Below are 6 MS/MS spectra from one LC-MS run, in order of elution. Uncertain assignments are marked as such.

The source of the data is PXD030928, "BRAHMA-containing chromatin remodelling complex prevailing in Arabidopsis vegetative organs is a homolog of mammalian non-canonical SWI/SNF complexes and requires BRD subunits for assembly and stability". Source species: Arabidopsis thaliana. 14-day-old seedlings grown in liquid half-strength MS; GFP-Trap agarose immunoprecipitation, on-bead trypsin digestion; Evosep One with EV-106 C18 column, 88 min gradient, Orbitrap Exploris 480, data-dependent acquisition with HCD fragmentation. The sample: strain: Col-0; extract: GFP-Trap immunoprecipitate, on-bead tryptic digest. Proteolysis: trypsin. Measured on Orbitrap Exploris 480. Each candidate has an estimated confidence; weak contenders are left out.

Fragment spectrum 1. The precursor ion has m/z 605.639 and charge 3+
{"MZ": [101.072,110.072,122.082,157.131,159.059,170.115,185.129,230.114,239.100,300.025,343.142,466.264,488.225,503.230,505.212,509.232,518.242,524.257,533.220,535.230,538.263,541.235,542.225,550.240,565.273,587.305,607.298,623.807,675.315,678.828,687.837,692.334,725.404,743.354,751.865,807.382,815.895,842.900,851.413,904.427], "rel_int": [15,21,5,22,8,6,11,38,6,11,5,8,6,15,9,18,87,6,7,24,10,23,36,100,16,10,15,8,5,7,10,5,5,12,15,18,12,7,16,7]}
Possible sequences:
- LAQQQRWPNQPTHPN (very high)
Peak assignments: {"y2": 230.114, "a2": 157.131, "imm H": 110.072, "y7": 807.382, "y5": 565.273, "y14 2+": 851.413, "imm Q": 101.072, "y12 2+": 751.865, "y13 2+": 815.895, "y12-NH3 2+": 743.354, "b2": 185.129, "internal PNQPT": 538.263, "y11 2+": 687.837, "y10 2+": 623.807, "y11-H2O 2+": 678.828, "y14-NH3 2+": 842.900, "y8": 904.427, "y6-H2O": 675.315, "b6": 725.404}

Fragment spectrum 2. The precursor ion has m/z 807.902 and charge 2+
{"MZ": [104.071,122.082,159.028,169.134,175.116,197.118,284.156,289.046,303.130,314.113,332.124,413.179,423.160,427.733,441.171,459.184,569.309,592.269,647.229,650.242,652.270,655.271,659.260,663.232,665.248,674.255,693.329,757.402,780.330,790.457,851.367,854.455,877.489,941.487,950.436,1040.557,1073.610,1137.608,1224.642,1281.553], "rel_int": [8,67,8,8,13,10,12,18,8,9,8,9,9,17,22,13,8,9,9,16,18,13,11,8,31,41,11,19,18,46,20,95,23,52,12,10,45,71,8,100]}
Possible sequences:
- TGGSSSPVSPPPAM[Oxidation]IGR picked at isotope +1 (high)
Peak assignments: {"y8": 854.455, "y11": 1137.608, "y9": 941.487, "y8-CH4SO": 790.457, "y11-CH4SO": 1073.610, "y9-CH4SO": 877.489, "y7": 757.402, "y8 2+": 427.733, "y1": 175.116, "b6-H2O": 459.184, "y10": 1040.557, "b4": 303.130, "y11 2+": 569.309, "y12": 1224.642}

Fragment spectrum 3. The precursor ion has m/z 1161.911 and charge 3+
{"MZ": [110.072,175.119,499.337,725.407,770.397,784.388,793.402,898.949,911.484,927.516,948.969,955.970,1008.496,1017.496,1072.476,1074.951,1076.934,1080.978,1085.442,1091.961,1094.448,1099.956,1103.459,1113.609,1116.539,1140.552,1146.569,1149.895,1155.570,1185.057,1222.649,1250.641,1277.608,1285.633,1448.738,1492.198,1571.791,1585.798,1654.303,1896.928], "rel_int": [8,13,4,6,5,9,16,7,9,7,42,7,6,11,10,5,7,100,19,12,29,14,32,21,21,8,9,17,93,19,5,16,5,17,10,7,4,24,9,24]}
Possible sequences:
- LAQQQRWPNQPTHPNNSGAAGDSVGWANPVKR picked at isotope +2 (high)
Peak assignments: {"p-NH3 3+": 1155.570, "y19 2+": 948.969, "b13": 1585.798, "y19": 1896.928, "y22 2+": 1116.539, "y10": 1113.609, "b22 2+": 1185.057, "b10": 1250.641, "b13 2+": 793.402, "y1": 175.119, "y20 2+": 1017.496, "b12": 1448.738, "b7": 911.484, "b31 2+": 1654.303, "imm H": 110.072, "b16 2+": 955.970, "y8": 927.516, "b15 2+": 898.949, "b28 2+": 1492.198, "b6": 725.407, "y20-H2O 2+": 1008.496, "y25-NH3 2+": 1277.608, "a10": 1222.649, "y4": 499.337, "y16": 1571.791}

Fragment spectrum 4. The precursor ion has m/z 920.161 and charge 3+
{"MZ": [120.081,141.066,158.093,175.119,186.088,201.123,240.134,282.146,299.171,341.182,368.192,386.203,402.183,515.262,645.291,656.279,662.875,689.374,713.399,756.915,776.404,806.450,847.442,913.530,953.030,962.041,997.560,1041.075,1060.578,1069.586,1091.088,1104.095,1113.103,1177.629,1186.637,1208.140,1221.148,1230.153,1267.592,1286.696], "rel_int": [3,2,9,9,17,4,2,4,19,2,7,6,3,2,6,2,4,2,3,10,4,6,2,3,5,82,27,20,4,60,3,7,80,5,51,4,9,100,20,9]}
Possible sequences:
- NALSFSGSAPTLVSTPTPRGAGISQGKR picked at isotope +1 (very high)
Peak assignments: {"y25 2+": 1230.153, "y19 2+": 962.041, "y23 2+": 1113.103, "y22 2+": 1069.586, "y24 2+": 1186.637, "y20 2+": 997.560, "y21 2+": 1041.075, "b3": 299.171, "b2": 186.088, "y15 2+": 756.915, "y26 2+": 1286.696, "y25-H2O 2+": 1221.148, "a2": 158.093, "y1": 175.119, "b4-H2O": 368.192, "y23-H2O 2+": 1104.095, "y16 2+": 806.450, "b4": 386.203, "y19-H2O 2+": 953.030, "y24-H2O 2+": 1177.629, "b3-NH3": 282.146, "y22-H2O 2+": 1060.578, "internal LS": 201.123, "y13 2+": 662.875, "imm F": 120.081, "y14 2+": 713.399, "b5-H2O": 515.262}

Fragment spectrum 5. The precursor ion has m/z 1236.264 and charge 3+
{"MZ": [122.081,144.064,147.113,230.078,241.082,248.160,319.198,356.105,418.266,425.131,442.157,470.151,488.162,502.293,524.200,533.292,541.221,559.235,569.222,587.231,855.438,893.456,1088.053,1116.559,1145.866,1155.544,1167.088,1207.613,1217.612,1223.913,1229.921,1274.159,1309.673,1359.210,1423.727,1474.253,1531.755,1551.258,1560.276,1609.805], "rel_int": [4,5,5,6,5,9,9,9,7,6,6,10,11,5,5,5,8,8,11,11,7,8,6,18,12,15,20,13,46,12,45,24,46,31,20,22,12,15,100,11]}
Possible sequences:
- EEDNVGDTEVALTTGHSQLFQNLGKEATSTDVATK picked at isotope +1 (very high)
Peak assignments: {"y30 2+": 1560.276, "y25 2+": 1309.673, "y23 2+": 1217.612, "p-H2O 3+": 1229.921, "y26 2+": 1359.210, "y24 2+": 1274.159, "y28 2+": 1474.253, "y22 2+": 1167.088, "y27 2+": 1423.727, "y21 2+": 1116.559, "y30-H2O 2+": 1551.258, "y12": 1207.613, "y29 2+": 1531.755, "b5-H2O": 569.222, "y31 2+": 1609.805, "b4": 488.162, "b5": 587.231, "b4-H2O": 470.151, "b3-H2O": 356.105, "y3": 319.198, "y2": 248.160, "y9": 893.456, "a5": 559.235, "y4": 418.266, "y16 2+": 855.438, "internal DN": 230.078, "y20 2+": 1088.053, "b2-H2O": 241.082, "y5": 533.292, "y1": 147.113}

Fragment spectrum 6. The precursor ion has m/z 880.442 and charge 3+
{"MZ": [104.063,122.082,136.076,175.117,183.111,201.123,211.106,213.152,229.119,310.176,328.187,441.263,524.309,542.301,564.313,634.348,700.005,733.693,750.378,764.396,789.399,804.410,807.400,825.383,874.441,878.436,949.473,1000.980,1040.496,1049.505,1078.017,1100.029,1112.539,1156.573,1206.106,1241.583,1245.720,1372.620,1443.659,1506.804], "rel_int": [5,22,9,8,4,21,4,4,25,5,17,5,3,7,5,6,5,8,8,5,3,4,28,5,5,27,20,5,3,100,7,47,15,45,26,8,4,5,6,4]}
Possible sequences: no confident match